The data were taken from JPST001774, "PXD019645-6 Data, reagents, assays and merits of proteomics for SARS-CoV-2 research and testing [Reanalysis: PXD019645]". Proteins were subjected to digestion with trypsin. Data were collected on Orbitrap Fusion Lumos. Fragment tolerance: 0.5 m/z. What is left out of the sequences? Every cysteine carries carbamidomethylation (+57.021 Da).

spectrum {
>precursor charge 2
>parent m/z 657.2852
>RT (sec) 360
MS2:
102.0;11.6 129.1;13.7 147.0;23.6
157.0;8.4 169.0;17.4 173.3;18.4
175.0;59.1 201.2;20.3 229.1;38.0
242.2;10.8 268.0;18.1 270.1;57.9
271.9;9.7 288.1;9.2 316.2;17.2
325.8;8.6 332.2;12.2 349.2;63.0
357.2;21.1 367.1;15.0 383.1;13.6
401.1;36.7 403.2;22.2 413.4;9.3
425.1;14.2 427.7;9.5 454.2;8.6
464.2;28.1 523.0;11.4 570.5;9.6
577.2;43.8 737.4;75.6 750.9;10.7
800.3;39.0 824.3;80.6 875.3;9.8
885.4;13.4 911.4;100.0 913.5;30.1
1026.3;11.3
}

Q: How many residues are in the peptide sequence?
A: A total of 12 residues.

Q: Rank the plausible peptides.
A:
1. SSLDSSCLDSSR (confidence 99%)

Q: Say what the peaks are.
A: [(147.0, "a2"), (157.0, "b2-18"), (175.0, "b2 or y1"), (270.1, "b3-18"), (288.1, "b3"), (332.2, "y3-17"), (349.2, "y3"), (403.2, "b4"), (464.2, "y4"), (570.5, "y10^2"), (577.2, "y5 or b6"), (737.4, "y6"), (824.3, "y7"), (911.4, "y8"), (1026.3, "y9")]

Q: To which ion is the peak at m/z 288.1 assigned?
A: The peak at m/z 288.1 comes from b3, that is, the first 3 residues (SSL), charge 1+.